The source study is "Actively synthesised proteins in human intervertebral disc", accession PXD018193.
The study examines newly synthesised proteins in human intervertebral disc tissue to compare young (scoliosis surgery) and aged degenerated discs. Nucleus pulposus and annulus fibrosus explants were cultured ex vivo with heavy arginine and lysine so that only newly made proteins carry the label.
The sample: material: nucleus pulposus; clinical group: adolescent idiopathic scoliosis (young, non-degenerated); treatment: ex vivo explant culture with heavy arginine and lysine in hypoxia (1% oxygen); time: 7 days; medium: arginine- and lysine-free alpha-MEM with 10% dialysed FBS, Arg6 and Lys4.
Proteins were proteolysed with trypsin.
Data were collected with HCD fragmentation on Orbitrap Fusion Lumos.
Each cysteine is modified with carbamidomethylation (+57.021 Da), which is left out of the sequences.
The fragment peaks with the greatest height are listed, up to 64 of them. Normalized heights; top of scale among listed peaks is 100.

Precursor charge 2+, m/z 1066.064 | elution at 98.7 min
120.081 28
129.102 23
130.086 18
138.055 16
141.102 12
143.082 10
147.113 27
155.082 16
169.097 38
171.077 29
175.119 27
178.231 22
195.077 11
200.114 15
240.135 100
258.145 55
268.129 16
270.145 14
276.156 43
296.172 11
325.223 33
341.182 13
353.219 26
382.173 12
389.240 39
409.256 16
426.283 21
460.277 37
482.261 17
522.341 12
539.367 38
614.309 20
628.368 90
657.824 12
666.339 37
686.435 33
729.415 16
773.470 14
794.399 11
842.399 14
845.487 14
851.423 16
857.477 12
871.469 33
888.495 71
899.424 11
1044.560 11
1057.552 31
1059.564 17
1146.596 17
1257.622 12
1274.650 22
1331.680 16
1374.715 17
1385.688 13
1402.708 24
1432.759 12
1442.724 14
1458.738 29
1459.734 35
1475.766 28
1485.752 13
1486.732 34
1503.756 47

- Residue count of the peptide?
  Peptide length = 20 residues.

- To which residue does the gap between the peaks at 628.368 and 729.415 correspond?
  The two peaks differ by 101.047; this matches threonine (T), residue mass 101.048.

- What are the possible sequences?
  [Carbamyl]-RLLLFSDGNSQGATPAAIEK - 85%

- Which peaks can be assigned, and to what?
  147.113 = y1 +K | 276.156 = y2 +E | 389.240 = y3 +I | 460.277 = y4 +A | 628.368 = y6 +PA | 729.415 = y7 +T | 857.477 = y9 +GA | 200.114 = b1 +[Carbamyl]-R | 426.283 = b3 +LL | 539.367 = b4 +L | 686.435 = b5 +F | 773.470 = b6 +S | 888.495 = b7 +D | 1059.564 = b9 +GN | 1146.596 = b10 +S | 1274.650 = b11 +Q | 1331.680 = b12 +G | 666.339 = b12++ | 1402.708 = b13 +A | 1503.756 = b14 +T | 129.102 = y1-H2O | 130.086 = y1-NH3 | 258.145 = y2-H2O | 296.172 = b2-NH3 | 409.256 = b3-NH3 | 522.341 = b4-NH3 | 871.469 = b7-NH3 | 1257.622 = b11-NH3 | 657.824 = b12-NH3++ | 1385.688 = b13-NH3 | 1485.752 = b14-H2O | 1486.732 = b14-NH3 | 1374.715 = a13 | 1475.766 = a14 | 1057.552 = precursor-NH3++ | 141.102 = int(PA-CO) | 143.082 = int(AA) | 169.097 = int(PA) | 240.135 = int(PAA) | 270.145 = int(ATP) | 341.182 = int(ATPA) | 353.219 = int(PAAI) | 482.261 = int(PAAIE) | 120.081 = imm(F)

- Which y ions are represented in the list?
  y1, y2, y3, y4, y6, y7 and y9.

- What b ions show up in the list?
  b1, b3, b4, b5, b6, b7, b9, b10, b11, b12, b13 and b14.

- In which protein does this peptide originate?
  Collagen alpha-1(VI) chain (COL6A1, P12109), residues 938 to 957.